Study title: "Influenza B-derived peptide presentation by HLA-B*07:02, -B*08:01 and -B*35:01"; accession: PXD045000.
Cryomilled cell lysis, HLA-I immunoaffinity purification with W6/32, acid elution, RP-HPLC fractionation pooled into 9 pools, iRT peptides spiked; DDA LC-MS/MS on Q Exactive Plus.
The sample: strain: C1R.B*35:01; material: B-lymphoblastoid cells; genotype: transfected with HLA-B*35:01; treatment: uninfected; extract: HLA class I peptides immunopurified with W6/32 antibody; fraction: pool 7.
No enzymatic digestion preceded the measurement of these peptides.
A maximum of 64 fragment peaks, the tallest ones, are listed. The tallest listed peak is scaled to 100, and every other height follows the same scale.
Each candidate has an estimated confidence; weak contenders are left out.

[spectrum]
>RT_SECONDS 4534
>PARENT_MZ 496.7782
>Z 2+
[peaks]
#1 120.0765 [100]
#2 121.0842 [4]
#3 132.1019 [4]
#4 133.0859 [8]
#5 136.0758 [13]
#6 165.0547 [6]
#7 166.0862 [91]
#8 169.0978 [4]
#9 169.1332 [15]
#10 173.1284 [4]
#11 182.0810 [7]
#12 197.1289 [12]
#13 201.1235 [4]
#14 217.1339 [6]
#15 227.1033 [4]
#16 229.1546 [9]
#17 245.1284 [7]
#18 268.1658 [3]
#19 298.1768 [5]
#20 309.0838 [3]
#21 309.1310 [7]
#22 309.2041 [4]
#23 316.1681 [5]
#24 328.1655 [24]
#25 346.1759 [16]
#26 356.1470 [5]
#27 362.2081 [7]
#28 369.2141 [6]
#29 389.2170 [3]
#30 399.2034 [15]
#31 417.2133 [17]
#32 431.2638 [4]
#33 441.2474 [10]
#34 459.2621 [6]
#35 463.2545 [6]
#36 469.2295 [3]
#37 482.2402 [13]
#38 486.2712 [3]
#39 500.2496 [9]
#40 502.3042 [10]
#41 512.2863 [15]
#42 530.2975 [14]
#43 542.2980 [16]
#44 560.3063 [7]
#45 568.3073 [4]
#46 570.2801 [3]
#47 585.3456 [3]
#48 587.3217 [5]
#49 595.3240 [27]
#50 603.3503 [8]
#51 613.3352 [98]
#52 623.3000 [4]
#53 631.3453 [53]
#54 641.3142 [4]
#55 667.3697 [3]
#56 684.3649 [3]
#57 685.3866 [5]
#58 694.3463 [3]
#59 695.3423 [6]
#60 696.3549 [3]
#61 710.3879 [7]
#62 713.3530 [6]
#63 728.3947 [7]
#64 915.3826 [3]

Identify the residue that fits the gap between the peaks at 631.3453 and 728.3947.
The step is 97.0494; proline (P) has residue mass 97.0528 and matches it.

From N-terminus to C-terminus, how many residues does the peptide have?
Peptide length = 9 residues.

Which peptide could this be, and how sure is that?
APFTITPVF [99%]

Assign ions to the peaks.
{"y1": 166.0862, "y3": 362.2081, "y4": 463.2545, "b2": 169.0978, "b3": 316.1681, "b4": 417.2133, "b5": 530.2975, "b6": 631.3453, "b7": 728.3947, "b4-H2O": 399.2034, "b5-H2O": 512.2863, "b6-H2O": 613.3352, "b7-H2O": 710.3879, "a4": 389.2170, "a5": 502.3042, "a6": 603.3503, "PV-CO internal": 169.1332, "PV internal": 197.1289, "PF-CO internal": 217.1339, "PF internal": 245.1284, "TPV internal": 298.1768, "PFT-H2O internal": 328.1655, "PFT internal": 346.1759, "PFTI internal": 459.2621, "PFTIT internal": 560.3063}

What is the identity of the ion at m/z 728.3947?
m/z 728.3947: b7, the first 7 residues (APFTITP), charge 1+.

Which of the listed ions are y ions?
y1, y3 and y4.